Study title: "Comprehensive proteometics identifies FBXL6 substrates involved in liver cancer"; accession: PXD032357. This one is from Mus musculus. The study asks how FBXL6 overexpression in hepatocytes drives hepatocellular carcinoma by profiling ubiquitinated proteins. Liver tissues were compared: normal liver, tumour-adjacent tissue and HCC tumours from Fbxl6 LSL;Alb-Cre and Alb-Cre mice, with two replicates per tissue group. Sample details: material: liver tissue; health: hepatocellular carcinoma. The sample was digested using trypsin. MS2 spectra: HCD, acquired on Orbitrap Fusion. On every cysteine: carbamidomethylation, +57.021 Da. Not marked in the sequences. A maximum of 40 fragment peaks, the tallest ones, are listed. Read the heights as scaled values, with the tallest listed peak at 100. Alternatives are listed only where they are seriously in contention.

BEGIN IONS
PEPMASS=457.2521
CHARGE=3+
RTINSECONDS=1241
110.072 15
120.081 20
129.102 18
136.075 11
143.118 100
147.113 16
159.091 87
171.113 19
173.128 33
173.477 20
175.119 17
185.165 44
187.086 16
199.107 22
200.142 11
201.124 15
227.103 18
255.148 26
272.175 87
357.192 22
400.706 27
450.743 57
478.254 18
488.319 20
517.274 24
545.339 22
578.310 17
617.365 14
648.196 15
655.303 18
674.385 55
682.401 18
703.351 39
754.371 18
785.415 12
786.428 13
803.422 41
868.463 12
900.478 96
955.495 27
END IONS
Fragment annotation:
129.102,y1-H2O
143.118,a2
147.113,y1
159.091,Imm-W
171.113,b2
199.107,PE-CO internal
227.103,PE internal
357.192,b3
450.743,y7(2+)
488.319,y3
617.365,y4
655.303,PEGEK[GG] internal
674.385,y5
754.371,PEGEK[GG]V internal
785.415,y6-H2O
803.422,y6
900.478,y7
What it could be:
1) GLWIPEGEK[GG]VK (0.99)
PTMs: a diglycine remnant of ubiquitin on K9 | Elemental formula: C63H100N16O18 | Calculated mass: 1368.7401 Da | Explained intensity: 54% | Cleavages seen: 8 of 10 | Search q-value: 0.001 | Protein: Epidermal growth factor receptor (Egfr, Q01279) | Protein's organism: Mus musculus | Precursor neutral mass: 1368.734 Da | Order taken from the database: G1-L2, K9-V10
Probable co-eluting peptide: VISLSGEHSIIGR/3 at m/z 456.59, with y1 175.119, y5 545.339, y6 682.401, y8 868.463, y9 955.495